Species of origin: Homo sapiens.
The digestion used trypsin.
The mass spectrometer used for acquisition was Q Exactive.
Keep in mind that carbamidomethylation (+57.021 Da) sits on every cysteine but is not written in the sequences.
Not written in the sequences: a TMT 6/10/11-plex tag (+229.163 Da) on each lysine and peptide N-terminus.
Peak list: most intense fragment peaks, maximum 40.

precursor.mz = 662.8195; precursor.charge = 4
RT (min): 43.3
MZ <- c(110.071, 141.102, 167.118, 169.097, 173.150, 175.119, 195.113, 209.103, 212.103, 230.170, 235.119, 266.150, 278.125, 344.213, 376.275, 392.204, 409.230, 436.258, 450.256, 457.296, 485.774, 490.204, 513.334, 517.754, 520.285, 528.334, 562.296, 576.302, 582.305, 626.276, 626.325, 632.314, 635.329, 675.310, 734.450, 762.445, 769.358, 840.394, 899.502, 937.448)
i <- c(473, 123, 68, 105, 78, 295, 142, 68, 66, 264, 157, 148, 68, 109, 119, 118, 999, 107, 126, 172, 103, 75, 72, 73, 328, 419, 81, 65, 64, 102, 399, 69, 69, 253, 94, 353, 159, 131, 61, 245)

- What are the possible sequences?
  NLAPHHAS(+79.97)PDPPAPPASASDPHR
Est. probability: 99%
Lower-ranked matches: none

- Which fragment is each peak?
  409.23: y3
110.07: imm H
528.33: b3
626.33: b10-H3PO4^2
762.45: b5
520.29: b8-H3PO4^2
175.12: y1
230.17: cleaved tag
675.31: b10^2
937.45: y9
457.30: b2
769.36: y7
235.12: internal-PH
266.15: internal-PPA
195.11: internal-PP
840.39: y8
450.26: b6^2
141.10: internal-AP-CO
392.20: y3-NH3
344.21: b1
169.10: internal-AP
485.77: b7^2
734.45: a5
517.75: y10^2
167.12: internal-PP-CO
209.10: internal-HA
899.50: b6

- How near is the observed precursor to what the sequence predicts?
  Against the calculated m/z of 662.8197, the error is -0.2 ppm.

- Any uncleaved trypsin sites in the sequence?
  Count: 0.